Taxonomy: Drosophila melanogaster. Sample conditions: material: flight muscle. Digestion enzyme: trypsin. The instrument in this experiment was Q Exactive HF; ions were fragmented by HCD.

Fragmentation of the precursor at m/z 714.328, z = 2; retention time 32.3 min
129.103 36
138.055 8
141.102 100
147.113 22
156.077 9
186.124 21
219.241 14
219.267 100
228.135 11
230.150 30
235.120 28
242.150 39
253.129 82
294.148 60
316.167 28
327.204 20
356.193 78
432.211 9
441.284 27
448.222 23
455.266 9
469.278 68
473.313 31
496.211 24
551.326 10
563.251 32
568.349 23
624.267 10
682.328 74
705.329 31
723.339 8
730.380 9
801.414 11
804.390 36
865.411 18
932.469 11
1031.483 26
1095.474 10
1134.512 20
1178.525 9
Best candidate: K(cam)FDDAAVQSDM(ox)K (85%); or (cam)-KFDDAAVQSDM(ox)K (5%)
The peaks do not settle the modification site.
Monoisotopic mass: 1426.6398 Da
Explained intensity: 45%
Backbone bonds with an ion: 8 of 11
From protein: Heat shock 70 kDa protein cognate 4 (Hsc70-4, P11147)
Position in protein: 77-88
Protein's organism: Drosophila melanogaster
Fragment assignments for the leading candidate:
| m/z | ion |
|---|---|
| 129.103 | y(1)-H2O |
| 147.113 | y(1) |
| 230.150 | y(2)-CH4SO |
| 242.150 | int. AAV |
| 294.148 | y(2) |
| 316.167 | b(2)-NH3 |
| 432.211 | y(4)-CH4SO |
| 448.222 | b(3) |
| 496.211 | y(4) |
| 563.251 | b(4) |
| 624.267 | y(5) |
| 682.328 | precursor-CH4SO++ |
| 705.329 | b(6) |
| 723.339 | y(6) |
| 730.380 | y(7)-CH4SO |
| 801.414 | y(8)-CH4SO |
| 804.390 | b(7) |
| 865.411 | y(8) |
| 932.469 | b(8) |
| 1095.474 | y(10) |
| 1134.512 | b(10) |